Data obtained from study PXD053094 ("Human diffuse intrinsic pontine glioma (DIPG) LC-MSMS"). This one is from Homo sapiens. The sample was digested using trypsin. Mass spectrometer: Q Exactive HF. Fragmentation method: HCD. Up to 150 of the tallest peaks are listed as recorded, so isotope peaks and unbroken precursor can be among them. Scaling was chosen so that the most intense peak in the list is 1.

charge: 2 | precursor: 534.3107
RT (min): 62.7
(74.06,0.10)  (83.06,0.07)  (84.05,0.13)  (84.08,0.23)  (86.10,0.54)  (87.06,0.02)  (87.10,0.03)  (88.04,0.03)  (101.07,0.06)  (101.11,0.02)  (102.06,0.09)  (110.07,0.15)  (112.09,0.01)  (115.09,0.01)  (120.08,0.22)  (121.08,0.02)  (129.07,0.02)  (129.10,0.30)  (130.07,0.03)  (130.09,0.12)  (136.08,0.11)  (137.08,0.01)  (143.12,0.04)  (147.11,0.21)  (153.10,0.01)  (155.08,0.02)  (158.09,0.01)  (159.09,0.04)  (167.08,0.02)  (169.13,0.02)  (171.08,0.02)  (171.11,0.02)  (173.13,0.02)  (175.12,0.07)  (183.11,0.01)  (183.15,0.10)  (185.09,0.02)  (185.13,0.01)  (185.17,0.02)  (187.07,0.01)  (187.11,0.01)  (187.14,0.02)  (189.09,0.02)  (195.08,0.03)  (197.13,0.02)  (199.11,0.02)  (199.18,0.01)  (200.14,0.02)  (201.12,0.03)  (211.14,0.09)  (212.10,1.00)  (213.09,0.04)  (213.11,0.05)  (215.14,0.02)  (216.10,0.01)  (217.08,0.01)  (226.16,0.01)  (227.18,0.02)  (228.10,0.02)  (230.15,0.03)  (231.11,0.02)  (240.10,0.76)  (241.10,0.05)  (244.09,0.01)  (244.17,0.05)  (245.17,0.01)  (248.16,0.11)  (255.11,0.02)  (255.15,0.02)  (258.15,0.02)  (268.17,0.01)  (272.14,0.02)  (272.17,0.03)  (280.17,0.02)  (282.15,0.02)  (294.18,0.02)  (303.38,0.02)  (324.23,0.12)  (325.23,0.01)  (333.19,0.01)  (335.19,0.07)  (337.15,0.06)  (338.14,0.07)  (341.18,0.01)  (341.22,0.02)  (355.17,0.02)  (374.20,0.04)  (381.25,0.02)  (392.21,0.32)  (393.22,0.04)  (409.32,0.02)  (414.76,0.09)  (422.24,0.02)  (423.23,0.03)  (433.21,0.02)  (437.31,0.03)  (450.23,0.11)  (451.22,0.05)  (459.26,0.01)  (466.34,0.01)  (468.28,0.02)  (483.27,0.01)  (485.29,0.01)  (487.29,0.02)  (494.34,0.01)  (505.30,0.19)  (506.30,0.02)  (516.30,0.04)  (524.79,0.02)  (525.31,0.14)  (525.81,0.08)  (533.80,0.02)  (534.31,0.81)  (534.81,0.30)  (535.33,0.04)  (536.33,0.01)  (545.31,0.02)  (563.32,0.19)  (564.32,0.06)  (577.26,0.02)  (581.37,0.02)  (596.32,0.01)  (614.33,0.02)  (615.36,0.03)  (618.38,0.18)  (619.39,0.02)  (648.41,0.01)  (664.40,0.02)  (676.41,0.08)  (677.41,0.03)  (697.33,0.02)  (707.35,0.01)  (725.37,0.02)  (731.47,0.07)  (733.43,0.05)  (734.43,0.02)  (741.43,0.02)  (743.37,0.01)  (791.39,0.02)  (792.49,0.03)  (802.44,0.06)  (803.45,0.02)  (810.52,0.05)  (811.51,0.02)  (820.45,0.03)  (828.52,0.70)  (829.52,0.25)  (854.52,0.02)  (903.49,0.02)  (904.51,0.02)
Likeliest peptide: QE(-h2o)PLLIGSTK, probability 90%
Mods: dehydration on E2
Cleavages seen: 8 of 9
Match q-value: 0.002
Taxon: Homo sapiens
Precursor neutral mass: 1066.607 Da
What each peak is:
74.06,Imm-T
84.05,Imm-Q-NH3
84.08,Imm-K-NH3
86.10,Imm-L/I
87.10,Imm-L/I 13C
101.07,a1+
101.11,Imm-K
129.10,y1-H2O+
130.09,y1-NH3+
143.12,internal IG-CO
147.11,y1+
171.08,internal ST-H2O
171.11,internal IG
183.15,internal PL-CO
189.09,internal ST
199.18,internal LL-CO
211.14,internal PL
212.10,a2+
213.11,a2+ 13C
227.18,internal LL
230.15,y2-H2O+
240.10,b2+
241.10,b2+ 13C
248.16,y2+
258.15,internal IGS
324.23,internal PLL
325.23,internal PLL 13C
335.19,y3+
337.15,b3+
374.20,y4-H2O+
392.21,y4+
393.22,y4+ 13C
414.76,y8++
422.24,a4+
433.21,b4-NH3+
437.31,internal PLLI
450.23,b4+
487.29,y5-H2O+
494.34,internal PLLIG
505.30,y5+
506.30,y5+ 13C
525.31,precursor-H2O++
525.81,precursor-H2O++ 13C
534.31,precursor++
534.81,precursor++ 13C
535.33,a5+
536.33,a5+ 13C
545.31,b5-H2O+
563.32,b5+
564.32,b5+ 13C
618.38,y6+
619.39,y6+ 13C
648.41,a6+
676.41,b6+
677.41,b6+ 13C
731.47,y7+
733.43,b7+
734.43,b7+ 13C
802.44,b8-H2O+
803.45,b8-H2O+ 13C
810.52,y8-H2O+
820.45,b8+
828.52,y8+
829.52,y8+ 13C